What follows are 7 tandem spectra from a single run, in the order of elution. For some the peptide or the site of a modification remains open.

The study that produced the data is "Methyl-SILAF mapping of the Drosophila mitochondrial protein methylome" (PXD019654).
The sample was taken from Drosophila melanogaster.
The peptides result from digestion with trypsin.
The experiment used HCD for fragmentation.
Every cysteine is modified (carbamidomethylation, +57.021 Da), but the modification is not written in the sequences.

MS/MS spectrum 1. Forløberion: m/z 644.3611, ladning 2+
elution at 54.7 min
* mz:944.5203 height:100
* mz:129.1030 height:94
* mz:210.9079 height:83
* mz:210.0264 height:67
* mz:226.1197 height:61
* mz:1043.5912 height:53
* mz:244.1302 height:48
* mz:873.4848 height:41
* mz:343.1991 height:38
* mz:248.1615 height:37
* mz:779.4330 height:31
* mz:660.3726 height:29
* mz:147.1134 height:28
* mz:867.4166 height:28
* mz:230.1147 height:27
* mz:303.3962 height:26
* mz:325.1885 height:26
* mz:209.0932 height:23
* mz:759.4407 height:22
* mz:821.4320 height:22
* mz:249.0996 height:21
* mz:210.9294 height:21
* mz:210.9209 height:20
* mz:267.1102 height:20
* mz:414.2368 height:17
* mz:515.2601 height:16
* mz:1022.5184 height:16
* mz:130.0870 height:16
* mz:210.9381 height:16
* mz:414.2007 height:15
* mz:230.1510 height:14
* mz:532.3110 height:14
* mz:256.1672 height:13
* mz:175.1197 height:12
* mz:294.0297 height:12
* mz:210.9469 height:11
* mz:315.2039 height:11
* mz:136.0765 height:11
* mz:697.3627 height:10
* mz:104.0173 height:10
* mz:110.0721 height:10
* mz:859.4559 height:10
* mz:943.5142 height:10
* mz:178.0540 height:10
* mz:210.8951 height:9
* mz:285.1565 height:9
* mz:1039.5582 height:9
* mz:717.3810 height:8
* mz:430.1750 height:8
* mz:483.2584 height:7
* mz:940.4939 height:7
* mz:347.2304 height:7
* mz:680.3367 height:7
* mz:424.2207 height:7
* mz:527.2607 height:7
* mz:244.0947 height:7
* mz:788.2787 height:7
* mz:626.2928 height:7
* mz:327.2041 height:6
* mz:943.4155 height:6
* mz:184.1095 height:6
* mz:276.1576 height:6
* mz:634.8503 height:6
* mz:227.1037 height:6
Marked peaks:
* 944.5203 = y9+
* 129.1030 = y1-H2O+
* 226.1197 = b2-H2O+
* 1043.5912 = y10+
* 244.1302 = b2+
* 873.4848 = y8+
* 343.1991 = b3+
* 248.1615 = y2+
* 660.3726 = y6+
* 147.1134 = y1+
* 325.1885 = b3-H2O+
* 759.4407 = y7+
* 414.2368 = b4+
* 130.0870 = y1-NH3+
* 230.1510 = y2-H2O+
* 532.3110 = y5+
* 315.2039 = a3+
* 285.1565 = internal-VAN
* 1039.5582 = b10+
* 940.4939 = b9+
* 347.2304 = y3+
* 634.8503 = precursor-H2O++
* 227.1037 = b2-NH3+
Proposed peptides:
  DKVANVQNAVTK with an M+1 precursor (0.99)

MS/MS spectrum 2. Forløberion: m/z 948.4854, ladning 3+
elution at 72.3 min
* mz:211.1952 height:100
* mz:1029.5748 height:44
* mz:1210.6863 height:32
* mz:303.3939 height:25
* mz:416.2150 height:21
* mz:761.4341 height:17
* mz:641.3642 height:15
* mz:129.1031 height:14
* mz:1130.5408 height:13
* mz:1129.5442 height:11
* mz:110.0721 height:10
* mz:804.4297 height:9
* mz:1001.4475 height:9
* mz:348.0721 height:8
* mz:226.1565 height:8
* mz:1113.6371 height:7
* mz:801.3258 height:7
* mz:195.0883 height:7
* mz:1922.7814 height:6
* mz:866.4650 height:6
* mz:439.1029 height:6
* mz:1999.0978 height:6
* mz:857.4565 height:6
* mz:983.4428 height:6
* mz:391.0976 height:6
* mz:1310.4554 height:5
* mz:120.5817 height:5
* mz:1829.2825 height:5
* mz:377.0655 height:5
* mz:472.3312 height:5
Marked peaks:
* 1210.6863 = y11+
* 416.2150 = y4+
* 641.3642 = y6+
* 129.1031 = y1-H2O+
* 1130.5408 = b10+ iso1
* 1129.5442 = b10+
* 110.0721 = H immonium
* 804.4297 = y7+
* 1001.4475 = b9+
* 1113.6371 = y10+
* 801.3258 = b7+
* 195.0883 = b2+
* 983.4428 = b9-H2O+
Proposed peptides:
  HGPQDHESLKPASSCPPIVYPKPDGK with an M+2 precursor (0.90)

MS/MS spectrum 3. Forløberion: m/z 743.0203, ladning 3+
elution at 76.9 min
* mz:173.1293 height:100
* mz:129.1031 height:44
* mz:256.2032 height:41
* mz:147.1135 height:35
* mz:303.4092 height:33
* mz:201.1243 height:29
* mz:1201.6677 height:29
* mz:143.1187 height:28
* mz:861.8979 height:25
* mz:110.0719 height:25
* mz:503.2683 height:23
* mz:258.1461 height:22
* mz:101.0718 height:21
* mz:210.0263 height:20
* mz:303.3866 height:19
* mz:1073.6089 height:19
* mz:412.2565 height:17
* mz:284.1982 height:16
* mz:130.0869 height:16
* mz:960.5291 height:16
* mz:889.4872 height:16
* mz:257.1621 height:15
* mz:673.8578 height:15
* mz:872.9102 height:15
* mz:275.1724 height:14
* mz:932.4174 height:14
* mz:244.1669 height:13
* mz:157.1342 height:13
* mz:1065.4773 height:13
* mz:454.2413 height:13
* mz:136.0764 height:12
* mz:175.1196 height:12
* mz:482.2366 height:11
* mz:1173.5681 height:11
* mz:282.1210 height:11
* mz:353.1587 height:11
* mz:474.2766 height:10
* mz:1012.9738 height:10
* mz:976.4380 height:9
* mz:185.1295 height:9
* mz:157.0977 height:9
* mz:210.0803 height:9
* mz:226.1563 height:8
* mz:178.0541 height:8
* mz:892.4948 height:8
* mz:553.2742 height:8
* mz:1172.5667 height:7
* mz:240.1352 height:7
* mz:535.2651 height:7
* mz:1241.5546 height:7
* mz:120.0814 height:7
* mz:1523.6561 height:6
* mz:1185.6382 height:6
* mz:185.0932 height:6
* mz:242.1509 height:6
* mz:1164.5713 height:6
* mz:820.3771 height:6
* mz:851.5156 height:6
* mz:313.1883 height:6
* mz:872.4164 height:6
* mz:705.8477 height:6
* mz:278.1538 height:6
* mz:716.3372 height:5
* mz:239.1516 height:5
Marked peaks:
* 173.1293 = a2+
* 129.1031 = y1-H2O+
* 147.1135 = y1+
* 201.1243 = b2+
* 861.8979 = b15++
* 110.0719 = H immonium
* 503.2683 = y4+
* 258.1461 = y2-NH3+
* 101.0718 = Q immonium
* 130.0869 = y1-NH3+
* 257.1621 = y2-H2O+
* 872.9102 = y14++ iso1
* 275.1724 = y2+
* 932.4174 = b9+
* 454.2413 = a5+
* 136.0764 = Y immonium
* 482.2366 = b5+
* 282.1210 = internal-SGH
* 353.1587 = internal-SGHA
* 1012.9738 = y17++
* 553.2742 = b6+
* 535.2651 = b6-H2O+
* 1164.5713 = y9+
* 872.4164 = y14++
* 716.3372 = b7+
Proposed peptides:
  TVSGHAYTDEYREVNPMQK with an M+2 precursor (0.99)

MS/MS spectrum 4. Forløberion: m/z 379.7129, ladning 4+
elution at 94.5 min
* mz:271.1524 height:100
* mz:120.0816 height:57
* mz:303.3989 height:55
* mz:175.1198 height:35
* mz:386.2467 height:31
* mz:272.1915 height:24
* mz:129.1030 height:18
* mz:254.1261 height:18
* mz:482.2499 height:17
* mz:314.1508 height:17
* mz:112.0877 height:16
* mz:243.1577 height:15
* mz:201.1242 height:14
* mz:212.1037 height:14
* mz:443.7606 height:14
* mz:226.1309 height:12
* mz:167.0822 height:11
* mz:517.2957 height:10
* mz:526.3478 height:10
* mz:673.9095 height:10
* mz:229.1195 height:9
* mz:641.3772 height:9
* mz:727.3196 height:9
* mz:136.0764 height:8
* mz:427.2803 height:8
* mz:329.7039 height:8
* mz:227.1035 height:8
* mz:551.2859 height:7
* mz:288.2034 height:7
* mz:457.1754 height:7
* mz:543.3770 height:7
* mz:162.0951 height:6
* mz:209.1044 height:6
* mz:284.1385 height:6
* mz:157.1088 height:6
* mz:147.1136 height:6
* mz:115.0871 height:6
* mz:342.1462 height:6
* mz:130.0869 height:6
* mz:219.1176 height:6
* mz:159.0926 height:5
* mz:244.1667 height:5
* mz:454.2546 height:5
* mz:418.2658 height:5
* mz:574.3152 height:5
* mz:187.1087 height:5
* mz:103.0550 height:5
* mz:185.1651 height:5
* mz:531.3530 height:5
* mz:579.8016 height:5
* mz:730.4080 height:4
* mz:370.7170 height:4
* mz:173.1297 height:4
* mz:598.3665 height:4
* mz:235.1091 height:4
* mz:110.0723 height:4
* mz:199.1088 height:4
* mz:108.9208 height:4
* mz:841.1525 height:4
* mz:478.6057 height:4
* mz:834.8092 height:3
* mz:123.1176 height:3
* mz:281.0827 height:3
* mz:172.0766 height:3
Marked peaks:
* 271.1524 = b2+
* 120.0816 = F immonium
* 175.1198 = y1+
* 386.2467 = y6++
* 272.1915 = y4++
* 254.1261 = b2-NH3+
* 482.2499 = b4+
* 112.0877 = R-NH3 immonium
* 243.1577 = a2+
* 201.1242 = internal-DL-CO
* 212.1037 = internal-NP
* 443.7606 = y7++
* 517.2957 = y8++
* 526.3478 = y4-NH3+
* 229.1195 = internal-DL
* 641.3772 = y5-NH3+
* 727.3196 = b6-NH3+
* 427.2803 = y3-NH3+
* 329.7039 = y5++
* 543.3770 = y4+
* 157.1088 = y1-H2O+
* 454.2546 = a4+
* 574.3152 = y9++
Proposed peptides:
  RNPNFDLDVLRR with an M+1 precursor (0.99)

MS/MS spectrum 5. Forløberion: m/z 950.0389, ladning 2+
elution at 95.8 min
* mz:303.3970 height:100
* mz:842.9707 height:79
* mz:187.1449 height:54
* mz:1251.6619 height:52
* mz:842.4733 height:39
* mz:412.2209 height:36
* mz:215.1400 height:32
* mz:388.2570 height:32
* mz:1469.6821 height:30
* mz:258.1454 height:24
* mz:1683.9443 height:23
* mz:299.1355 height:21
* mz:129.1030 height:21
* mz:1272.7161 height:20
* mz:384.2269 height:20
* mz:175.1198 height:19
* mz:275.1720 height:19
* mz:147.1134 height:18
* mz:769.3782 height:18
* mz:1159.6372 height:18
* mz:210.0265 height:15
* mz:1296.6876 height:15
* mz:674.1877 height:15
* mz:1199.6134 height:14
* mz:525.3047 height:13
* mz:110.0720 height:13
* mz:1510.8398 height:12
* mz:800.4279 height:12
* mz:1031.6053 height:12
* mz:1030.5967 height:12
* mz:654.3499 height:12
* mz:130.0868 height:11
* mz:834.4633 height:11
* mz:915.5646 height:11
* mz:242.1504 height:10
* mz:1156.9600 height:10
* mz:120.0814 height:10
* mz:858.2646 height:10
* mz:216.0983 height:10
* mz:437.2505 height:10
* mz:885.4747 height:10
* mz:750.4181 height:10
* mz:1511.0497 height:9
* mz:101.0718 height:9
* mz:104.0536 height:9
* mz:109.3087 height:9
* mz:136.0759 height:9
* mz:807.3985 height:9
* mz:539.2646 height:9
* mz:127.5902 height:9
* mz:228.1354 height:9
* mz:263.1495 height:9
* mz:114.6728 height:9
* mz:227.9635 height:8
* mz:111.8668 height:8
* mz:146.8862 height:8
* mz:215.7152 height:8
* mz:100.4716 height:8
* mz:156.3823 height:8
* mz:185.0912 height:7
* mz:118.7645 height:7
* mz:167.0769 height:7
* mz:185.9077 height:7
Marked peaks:
* 842.9707 = y15++ iso1
* 187.1449 = a2+
* 842.4733 = y15++
* 412.2209 = internal-IPSN
* 215.1400 = b2+
* 388.2570 = y3+
* 258.1454 = y2-NH3+
* 1683.9443 = y15+
* 299.1355 = internal-PSN
* 129.1030 = y1-H2O+
* 1272.7161 = y11+
* 275.1720 = y2+
* 147.1134 = y1+
* 1159.6372 = y10+
* 525.3047 = internal-PSNLL
* 1510.8398 = b14+
* 1031.6053 = y9+ iso1
* 1030.5967 = y9+
* 654.3499 = internal-PSNLLE
* 130.0868 = y1-NH3+
* 915.5646 = y8+
* 750.4181 = y13++
* 101.0718 = Q immonium
Proposed peptides:
  TIPSNLLEDKQTAVLQK with an M+1 precursor (0.99)

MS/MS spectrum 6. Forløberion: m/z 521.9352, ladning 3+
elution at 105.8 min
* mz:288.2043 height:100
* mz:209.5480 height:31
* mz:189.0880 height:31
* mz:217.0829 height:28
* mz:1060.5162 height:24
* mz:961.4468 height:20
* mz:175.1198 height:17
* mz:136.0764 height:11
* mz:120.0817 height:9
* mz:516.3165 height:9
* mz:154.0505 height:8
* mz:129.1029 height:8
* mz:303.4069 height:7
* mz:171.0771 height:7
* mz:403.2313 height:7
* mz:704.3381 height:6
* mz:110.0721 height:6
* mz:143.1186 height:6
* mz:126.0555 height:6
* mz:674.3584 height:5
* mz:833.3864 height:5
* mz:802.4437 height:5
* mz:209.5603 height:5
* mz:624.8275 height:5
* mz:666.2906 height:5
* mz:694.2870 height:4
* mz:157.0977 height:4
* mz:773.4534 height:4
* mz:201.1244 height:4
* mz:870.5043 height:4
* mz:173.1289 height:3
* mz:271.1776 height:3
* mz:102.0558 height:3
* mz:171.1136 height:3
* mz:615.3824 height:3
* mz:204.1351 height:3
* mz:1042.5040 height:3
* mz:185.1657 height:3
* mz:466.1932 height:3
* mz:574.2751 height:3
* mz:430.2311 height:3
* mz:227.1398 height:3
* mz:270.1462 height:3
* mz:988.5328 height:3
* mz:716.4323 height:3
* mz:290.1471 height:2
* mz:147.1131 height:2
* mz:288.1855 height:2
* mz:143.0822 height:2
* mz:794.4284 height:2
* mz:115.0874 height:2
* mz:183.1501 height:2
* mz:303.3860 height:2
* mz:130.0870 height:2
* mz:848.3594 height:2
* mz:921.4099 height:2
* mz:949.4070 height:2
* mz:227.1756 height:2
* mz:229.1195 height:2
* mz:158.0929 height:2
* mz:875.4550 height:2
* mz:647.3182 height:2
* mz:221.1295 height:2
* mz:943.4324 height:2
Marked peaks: no assignments
Proposed peptides: none found

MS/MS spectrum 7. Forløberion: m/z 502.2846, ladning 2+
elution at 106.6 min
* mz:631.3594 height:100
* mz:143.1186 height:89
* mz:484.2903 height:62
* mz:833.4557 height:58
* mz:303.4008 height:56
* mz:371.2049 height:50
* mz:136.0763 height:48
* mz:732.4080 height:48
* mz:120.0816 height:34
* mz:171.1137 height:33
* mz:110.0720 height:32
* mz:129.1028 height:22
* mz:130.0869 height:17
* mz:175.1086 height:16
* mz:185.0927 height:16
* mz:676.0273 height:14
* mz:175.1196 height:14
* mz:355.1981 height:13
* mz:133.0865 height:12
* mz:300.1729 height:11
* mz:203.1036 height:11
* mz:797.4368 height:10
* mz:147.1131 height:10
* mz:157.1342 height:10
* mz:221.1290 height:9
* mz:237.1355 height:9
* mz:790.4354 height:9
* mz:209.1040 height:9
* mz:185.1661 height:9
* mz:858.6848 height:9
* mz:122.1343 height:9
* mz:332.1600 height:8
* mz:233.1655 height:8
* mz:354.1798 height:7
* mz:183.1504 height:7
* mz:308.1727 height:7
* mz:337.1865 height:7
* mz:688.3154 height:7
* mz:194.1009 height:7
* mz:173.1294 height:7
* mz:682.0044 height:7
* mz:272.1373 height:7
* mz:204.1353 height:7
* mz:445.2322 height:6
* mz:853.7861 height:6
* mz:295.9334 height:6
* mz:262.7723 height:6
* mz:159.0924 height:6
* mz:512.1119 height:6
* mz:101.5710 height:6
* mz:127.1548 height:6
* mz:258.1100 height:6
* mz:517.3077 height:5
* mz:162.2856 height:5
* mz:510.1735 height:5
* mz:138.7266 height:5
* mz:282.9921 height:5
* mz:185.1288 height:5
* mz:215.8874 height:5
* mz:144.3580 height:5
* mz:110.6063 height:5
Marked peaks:
* 631.3594 = y5+
* 143.1186 = a2+
* 484.2903 = y4+
* 833.4557 = y7+
* 371.2049 = y3+
* 732.4080 = y6+
* 120.0816 = F immonium
* 171.1137 = b2+
* 175.1086 = internal-TT-CO
* 185.0927 = internal-TT-H2O
* 175.1196 = y1+
* 355.1981 = b4-H2O+
* 203.1036 = internal-TT
* 354.1798 = y3-NH3+
* 272.1373 = y2+
Proposed peptides:
  GITTFIVD[Dehydrated]R (0.90)